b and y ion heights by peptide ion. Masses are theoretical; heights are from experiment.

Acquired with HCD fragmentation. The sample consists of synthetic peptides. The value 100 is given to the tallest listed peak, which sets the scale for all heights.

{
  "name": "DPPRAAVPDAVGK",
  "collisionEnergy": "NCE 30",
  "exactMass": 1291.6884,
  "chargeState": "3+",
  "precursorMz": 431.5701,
  "mzs": [707.383, 685.388, 608.315, 589.338, 586.320, 540.812, 537.278, 492.285, 489.267, 402.722, 374.240, 354.195, 304.661, 303.203, 293.663, 269.143, 233.624, 213.087, 204.134, 147.113],
  "intensities": [19, 2, 38, 4, 91, 77, 4, 2, 32, 1, 31, 16, 31, 21, 100, 6, 1, 28, 47, 12],
  "annotation": ["b7+", "y7+", "b6+", "y12++", "y6+", "y11++", "b5+", "y10++", "y5+", "b8++", "y4+", "b7++", "b6++", "y3+", "y6++", "b5++", "b4++", "b2+", "y2+", "y1+"]
}

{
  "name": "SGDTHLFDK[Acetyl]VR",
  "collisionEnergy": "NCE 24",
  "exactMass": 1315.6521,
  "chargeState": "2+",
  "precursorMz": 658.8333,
  "mzs": [1142.548, 1057.579, 1043.479, 956.531, 873.374, 819.472, 758.347, 706.388, 615.317, 611.278, 586.807, 559.320, 529.293, 522.243, 498.194, 478.769, 444.293, 361.135, 274.187, 260.088, 175.119],
  "intensities": [11, 2, 5, 22, 25, 76, 15, 100, 8, 60, 15, 25, 74, 1, 43, 57, 33, 6, 4, 6, 15],
  "annotation": ["b10+", "y8+", "b9+", "y7+", "b8+", "y6+", "b7+", "y5+", "y10++", "b6+", "y9++", "y4+", "y8++", "b9++", "b5+", "y7++", "y3+", "b4+", "y2+", "b3+", "y1+"]
}

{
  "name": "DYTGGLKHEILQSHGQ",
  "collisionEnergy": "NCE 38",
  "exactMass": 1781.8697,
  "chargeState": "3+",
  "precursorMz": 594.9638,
  "mzs": [1176.612, 1048.517, 1001.469, 911.458, 782.416, 752.897, 702.373, 673.862, 669.331, 588.810, 557.780, 556.247, 524.762, 501.238, 494.188, 436.717, 428.189, 380.145, 341.157, 279.098, 204.098, 147.076],
  "intensities": [4, 33, 5, 25, 26, 29, 32, 6, 49, 8, 4, 24, 18, 4, 4, 7, 56, 12, 100, 90, 6, 63],
  "annotation": ["y10+", "y9+", "b9+", "y8+", "y7+", "y14++", "y13++", "y12++", "y6+", "y10++", "b10++", "y5+", "y9++", "b9++", "b5+", "b8++", "y4+", "b3+", "y3+", "b2+", "y2+", "y1+"]
}

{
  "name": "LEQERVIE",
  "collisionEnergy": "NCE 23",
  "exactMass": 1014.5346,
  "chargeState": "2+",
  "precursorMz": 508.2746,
  "mzs": [902.458, 868.489, 773.415, 755.405, 656.336, 645.357, 516.314, 451.733, 434.748, 387.211, 378.206, 371.193, 328.672, 261.145, 243.134, 148.060],
  "intensities": [17, 36, 100, 58, 7, 17, 4, 3, 22, 13, 36, 6, 3, 21, 56, 34],
  "annotation": ["y7+", "b7+", "y6+", "b6+", "b5+", "y5+", "y4+", "y7++", "b7++", "y6++", "b6++", "b3+", "b5++", "y2+", "b2+", "y1+"]
}

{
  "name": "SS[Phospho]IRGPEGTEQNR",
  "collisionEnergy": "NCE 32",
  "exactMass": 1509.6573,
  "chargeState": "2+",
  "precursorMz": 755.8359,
  "mzs": [987.449, 930.428, 704.332, 647.311, 628.821, 572.279, 417.220, 289.162, 175.119],
  "intensities": [63, 14, 45, 5, 100, 20, 25, 3, 16],
  "annotation": ["y9+", "y8+", "y6+", "y5+", "y11++", "y10++", "y3+", "y2+", "y1+"]
}

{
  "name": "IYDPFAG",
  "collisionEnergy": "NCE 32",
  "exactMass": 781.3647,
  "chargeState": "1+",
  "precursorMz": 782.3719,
  "mzs": [707.340, 636.303, 506.225, 489.234, 392.182, 391.198, 294.145, 277.155, 147.076],
  "intensities": [7, 5, 13, 6, 25, 100, 22, 6, 4],
  "annotation": ["b6+", "b5+", "y5+", "b4+", "b3+", "y4+", "y3+", "b2+", "y2+"]
}

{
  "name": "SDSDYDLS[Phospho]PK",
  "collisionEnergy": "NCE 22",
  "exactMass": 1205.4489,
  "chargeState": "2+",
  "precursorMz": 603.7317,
  "mzs": [1119.424, 1004.397, 917.365, 802.338, 796.300, 683.216, 639.275, 568.189, 560.216, 524.248, 502.702, 411.164, 405.125, 290.098, 244.166, 203.066, 147.113],
  "intensities": [6, 100, 34, 47, 7, 6, 37, 7, 8, 11, 16, 21, 15, 12, 11, 78, 5],
  "annotation": ["y9+", "y8+", "y7+", "y6+", "b7+", "b6+", "y5+", "b5+", "y9++", "y4+", "y8++", "y3+", "b4+", "b3+", "y2+", "b2+", "y1+"]
}

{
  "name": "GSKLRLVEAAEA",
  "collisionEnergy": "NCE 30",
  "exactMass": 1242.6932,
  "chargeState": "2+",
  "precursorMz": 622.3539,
  "mzs": [1154.653, 1025.610, 971.552, 954.573, 883.536, 858.468, 754.493, 655.425, 577.830, 550.327, 513.309, 490.214, 477.790, 442.272, 386.240, 377.750, 361.172, 290.135, 219.098, 145.061],
  "intensities": [6, 98, 11, 50, 42, 6, 33, 8, 100, 6, 97, 5, 71, 21, 5, 6, 6, 14, 27, 6],
  "annotation": ["b11+", "b10+", "y9+", "b9+", "b8+", "y8+", "b7+", "b6+", "b11++", "y10++", "b10++", "y5+", "b9++", "b8++", "b4+", "b7++", "y4+", "y3+", "y2+", "b2+"]
}

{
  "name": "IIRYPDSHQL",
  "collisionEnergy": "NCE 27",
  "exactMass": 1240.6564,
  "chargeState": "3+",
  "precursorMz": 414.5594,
  "mzs": [859.394, 845.452, 758.420, 696.331, 599.278, 564.793, 555.788, 546.340, 508.251, 491.759, 484.251, 397.219, 383.277, 348.669, 273.674, 260.160, 227.175, 132.102],
  "intensities": [2, 4, 2, 5, 5, 100, 7, 7, 41, 5, 10, 3, 4, 1, 2, 6, 2, 7],
  "annotation": ["y7+", "b7+", "b6+", "y6+", "y5+", "y9++", "b9++", "b4+", "y8++", "b8++", "y4+", "y3+", "b3+", "y6++", "b4++", "y2+", "b2+", "y1+"]
}

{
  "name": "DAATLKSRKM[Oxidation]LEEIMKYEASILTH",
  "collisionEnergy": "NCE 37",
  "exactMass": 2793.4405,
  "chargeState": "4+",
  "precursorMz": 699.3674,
  "mzs": [1061.563, 933.468, 931.497, 867.450, 843.468, 801.930, 770.404, 745.388, 742.382, 680.866, 675.688, 653.347, 641.362, 616.345, 600.335, 570.325, 531.285, 486.285, 483.293, 370.208, 359.156, 258.108, 257.124, 187.071, 156.077],
  "intensities": [3, 12, 4, 12, 2, 10, 15, 13, 2, 2, 3, 2, 14, 2, 2, 6, 3, 3, 3, 11, 9, 10, 29, 29, 100],
  "annotation": ["y9+", "y8+", "b16++", "b15++", "b8+", "b14++", "y7+", "b13++", "b19+++", "b12++", "b17+++", "y11++", "y6+", "b11++", "b6+", "y5+", "y9++", "b9++", "y4+", "y3+", "b4+", "b3+", "y2+", "b2+", "y1+"]
}

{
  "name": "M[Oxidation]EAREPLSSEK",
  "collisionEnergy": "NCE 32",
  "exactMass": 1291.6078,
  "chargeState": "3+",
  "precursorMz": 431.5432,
  "mzs": [843.403, 789.399, 660.356, 633.266, 573.293, 563.304, 508.772, 504.223, 473.254, 450.219, 365.663, 363.187, 330.682, 317.137, 277.085, 276.155, 225.613, 147.113],
  "intensities": [3, 3, 20, 16, 33, 20, 62, 2, 7, 100, 6, 24, 9, 9, 5, 15, 4, 43],
  "annotation": ["b7+", "y7+", "y6+", "b5+", "y10++", "y5+", "y9++", "b4+", "y8++", "y4+", "b6++", "y3+", "y6++", "b5++", "b2+", "y2+", "y4++", "y1+"]
}

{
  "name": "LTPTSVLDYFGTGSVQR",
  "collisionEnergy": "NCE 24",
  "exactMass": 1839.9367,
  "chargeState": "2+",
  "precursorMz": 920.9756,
  "mzs": [1626.812, 1529.759, 1428.712, 1341.680, 1242.611, 1137.583, 1129.527, 1014.500, 990.514, 864.434, 851.437, 827.451, 813.910, 712.424, 704.369, 647.347, 599.340, 546.299, 500.271, 489.278, 413.239, 402.246, 303.178, 215.139, 175.119],
  "intensities": [4, 1, 5, 4, 19, 1, 16, 10, 2, 4, 12, 2, 100, 3, 15, 3, 5, 5, 1, 2, 1, 1, 2, 3, 2],
  "annotation": ["y15+", "y14+", "y13+", "y12+", "y11+", "b10+", "y10+", "y9+", "b9+", "y16++", "y8+", "b8+", "y15++", "b7+", "y7+", "y6+", "b6+", "y5+", "b5+", "y4+", "b4+", "y3+", "y2+", "b2+", "y1+"]
}

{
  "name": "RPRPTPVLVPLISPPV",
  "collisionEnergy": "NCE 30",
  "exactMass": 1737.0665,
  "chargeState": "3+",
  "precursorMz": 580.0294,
  "mzs": [1016.636, 713.948, 670.432, 613.890, 557.348, 508.822, 459.288, 399.224, 312.192, 215.139],
  "intensities": [4, 97, 41, 42, 6, 28, 3, 10, 100, 27],
  "annotation": ["b9+", "b13++", "b12++", "b11++", "b10++", "b9++", "b8++", "y4+", "y3+", "y2+"]
}